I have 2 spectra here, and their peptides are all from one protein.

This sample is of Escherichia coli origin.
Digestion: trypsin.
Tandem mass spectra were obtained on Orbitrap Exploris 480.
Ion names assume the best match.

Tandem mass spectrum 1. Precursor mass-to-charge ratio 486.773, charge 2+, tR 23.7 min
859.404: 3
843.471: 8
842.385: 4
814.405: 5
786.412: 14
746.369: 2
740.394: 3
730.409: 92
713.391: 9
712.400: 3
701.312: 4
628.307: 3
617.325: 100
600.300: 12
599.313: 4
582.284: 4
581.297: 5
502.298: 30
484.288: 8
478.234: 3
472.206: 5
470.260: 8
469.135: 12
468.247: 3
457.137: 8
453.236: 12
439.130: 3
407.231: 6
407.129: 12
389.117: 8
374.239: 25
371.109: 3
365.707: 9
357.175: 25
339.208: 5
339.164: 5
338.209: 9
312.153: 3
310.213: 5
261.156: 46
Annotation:
y5: 617.33
y6: 730.41
y2: 261.16
y4: 502.30
internal-LDQ: 357.18
y3: 374.24
y5-NH3: 600.30
b4-H2O: 453.24
y6++: 365.71
b3-H2O: 338.21
y6-NH3: 713.39
internal-LLDQ: 470.26
y4-H2O: 484.29
b5-H2O: 581.30
b5-NH3: 582.28
Candidate: ELLDQLNK
P(correct): 0.99

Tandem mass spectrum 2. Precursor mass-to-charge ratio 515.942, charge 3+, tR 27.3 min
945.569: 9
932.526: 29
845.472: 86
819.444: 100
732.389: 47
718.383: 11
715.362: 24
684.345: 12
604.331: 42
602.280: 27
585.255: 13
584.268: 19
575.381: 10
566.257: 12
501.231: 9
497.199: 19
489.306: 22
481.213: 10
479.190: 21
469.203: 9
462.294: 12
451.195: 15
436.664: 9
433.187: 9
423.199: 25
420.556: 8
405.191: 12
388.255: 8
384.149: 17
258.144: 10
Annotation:
y7: 845.47
y6: 732.39
y5: 604.33
b6: 602.28
y6-NH3: 715.36
y4: 489.31
b6-H2O: 584.27
b6-NH3: 585.26
y2-NH3: 258.14
b5: 501.23
y3: 388.26
Candidate: SLEGNTVLQDTLQK
P(correct): 0.99
Likely interfering peptide: VLDELTLTK (2+, m/z 516.30): y4 462.29, y5 575.38, y7 819.44, y8 932.53

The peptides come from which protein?
Mechanosensitive channel MscK (mscK, P77338).

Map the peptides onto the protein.
SLEGNTVLQDTLQK (221-234), ELLDQLNK (421-428).

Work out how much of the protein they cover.
Coverage 2% (22/1120 residues).